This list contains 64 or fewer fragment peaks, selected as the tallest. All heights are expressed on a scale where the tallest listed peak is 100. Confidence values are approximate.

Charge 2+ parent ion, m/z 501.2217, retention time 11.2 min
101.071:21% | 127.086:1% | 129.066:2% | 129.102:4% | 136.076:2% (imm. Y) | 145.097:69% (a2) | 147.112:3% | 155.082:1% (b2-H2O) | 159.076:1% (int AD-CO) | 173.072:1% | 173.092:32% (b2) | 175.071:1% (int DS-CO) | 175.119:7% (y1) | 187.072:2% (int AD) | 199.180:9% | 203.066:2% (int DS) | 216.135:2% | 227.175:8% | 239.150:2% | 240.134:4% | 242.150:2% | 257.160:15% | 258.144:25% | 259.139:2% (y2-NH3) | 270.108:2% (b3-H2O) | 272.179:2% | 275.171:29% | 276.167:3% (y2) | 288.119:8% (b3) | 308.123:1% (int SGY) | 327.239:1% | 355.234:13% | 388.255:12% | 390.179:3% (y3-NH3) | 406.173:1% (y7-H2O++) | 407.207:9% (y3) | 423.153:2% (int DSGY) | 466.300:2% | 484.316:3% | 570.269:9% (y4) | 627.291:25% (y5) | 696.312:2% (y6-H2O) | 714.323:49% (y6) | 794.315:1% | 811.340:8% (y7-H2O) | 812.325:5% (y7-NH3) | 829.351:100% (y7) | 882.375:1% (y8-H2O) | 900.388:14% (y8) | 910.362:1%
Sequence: TADSGYMTR, 99%
Calculated monoisotopic mass: 1000.4284 Da; Species: Akkermansia muciniphila; Measured neutral mass: 1000.429 Da; Residues the ladder does not order: none

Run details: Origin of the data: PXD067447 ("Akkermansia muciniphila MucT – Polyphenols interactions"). Sample organism: Akkermansia muciniphila ATCC BAA-835. Digestion of the proteins employed trypsin. Precursors were fragmented using HCD; instrument: Orbitrap Exploris 480.